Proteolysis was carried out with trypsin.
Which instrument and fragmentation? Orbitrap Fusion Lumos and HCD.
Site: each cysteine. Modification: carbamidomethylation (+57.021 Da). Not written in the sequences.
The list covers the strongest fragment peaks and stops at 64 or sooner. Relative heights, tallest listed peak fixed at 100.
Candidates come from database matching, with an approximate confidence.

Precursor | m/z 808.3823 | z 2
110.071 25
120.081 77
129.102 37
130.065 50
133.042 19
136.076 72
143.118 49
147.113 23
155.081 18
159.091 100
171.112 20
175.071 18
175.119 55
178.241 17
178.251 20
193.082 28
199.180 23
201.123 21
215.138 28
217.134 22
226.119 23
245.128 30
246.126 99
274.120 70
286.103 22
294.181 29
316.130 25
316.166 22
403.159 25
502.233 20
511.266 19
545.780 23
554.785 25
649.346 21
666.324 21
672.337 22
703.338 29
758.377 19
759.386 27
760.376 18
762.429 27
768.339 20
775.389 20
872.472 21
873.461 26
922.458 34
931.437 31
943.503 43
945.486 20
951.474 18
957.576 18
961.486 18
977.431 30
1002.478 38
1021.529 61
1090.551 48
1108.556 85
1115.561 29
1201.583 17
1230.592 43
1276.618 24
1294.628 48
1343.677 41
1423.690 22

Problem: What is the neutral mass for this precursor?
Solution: Multiplying (m/z − 1.00728) by 2 gives a neutral mass of 1614.750 Da.

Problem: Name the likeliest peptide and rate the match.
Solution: FPAPVHICVSWESS, probability 99%

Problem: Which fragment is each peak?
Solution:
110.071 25 imm H
120.081 77 imm F
129.102 37 none
130.065 50 none
133.042 19 imm C(cam)
136.076 72 none
143.118 49 none
147.113 23 none
155.081 18 none
159.091 100 imm W
171.112 20 none
175.071 18 y2-H2O
175.119 55 none
178.241 17 none
178.251 20 none
193.082 28 y2
199.180 23 none
201.123 21 none
215.138 28 none
217.134 22 a2
226.119 23 none
245.128 30 b2
246.126 99 none
274.120 70 none
286.103 22 none
294.181 29 none
316.130 25 none
316.166 22 b3
403.159 25 int(SWE)
502.233 20 int(VSWE)
511.266 19 b9 2+
545.780 23 b10-H2O 2+
554.785 25 b10 2+
649.346 21 b6
666.324 21 none
672.337 22 none
703.338 29 b12-H2O 2+
758.377 19 none
759.386 27 none
760.376 18 none
762.429 27 b7
768.339 20 none
775.389 20 none
872.472 21 none
873.461 26 none
922.458 34 b8
931.437 31 none
943.503 43 none
945.486 20 none
951.474 18 none
957.576 18 none
961.486 18 none
977.431 30 none
1002.478 38 none
1021.529 61 b9
1090.551 48 b10-H2O
1108.556 85 b10
1115.561 29 none
1201.583 17 none
1230.592 43 none
1276.618 24 b11-H2O
1294.628 48 b11
1343.677 41 none
1423.690 22 b12

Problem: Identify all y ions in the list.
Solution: y2.